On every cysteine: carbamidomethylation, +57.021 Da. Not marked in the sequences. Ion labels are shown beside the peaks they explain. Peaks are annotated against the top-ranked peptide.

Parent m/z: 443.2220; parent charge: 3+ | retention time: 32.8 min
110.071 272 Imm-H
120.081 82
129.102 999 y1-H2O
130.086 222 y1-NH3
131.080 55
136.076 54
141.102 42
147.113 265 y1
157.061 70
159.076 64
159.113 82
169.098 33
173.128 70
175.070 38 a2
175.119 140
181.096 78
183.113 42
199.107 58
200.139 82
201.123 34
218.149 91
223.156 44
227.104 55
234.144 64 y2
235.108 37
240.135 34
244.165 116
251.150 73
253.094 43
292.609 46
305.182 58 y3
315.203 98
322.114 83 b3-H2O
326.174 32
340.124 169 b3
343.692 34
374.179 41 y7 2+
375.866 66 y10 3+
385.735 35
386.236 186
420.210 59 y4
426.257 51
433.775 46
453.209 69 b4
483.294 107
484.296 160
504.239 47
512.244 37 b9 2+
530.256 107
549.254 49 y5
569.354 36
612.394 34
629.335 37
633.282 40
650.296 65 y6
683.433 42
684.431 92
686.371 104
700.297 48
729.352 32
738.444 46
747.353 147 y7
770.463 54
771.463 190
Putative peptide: SDHLKPTEDASK
Confidence: secure
PTMs: none
Calculated monoisotopic mass: 1326.6416 Da
Precursor error: +2.0 ppm
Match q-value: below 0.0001
Protein's organism: Mus musculus
Order not shown by the fragments: S1-D2

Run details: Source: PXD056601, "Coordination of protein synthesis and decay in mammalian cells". The sample was sourced from Mus musculus. Digestion protease: trypsin. For these measurements the instrument was Orbitrap Exploris 480 and fragmentation was done by HCD.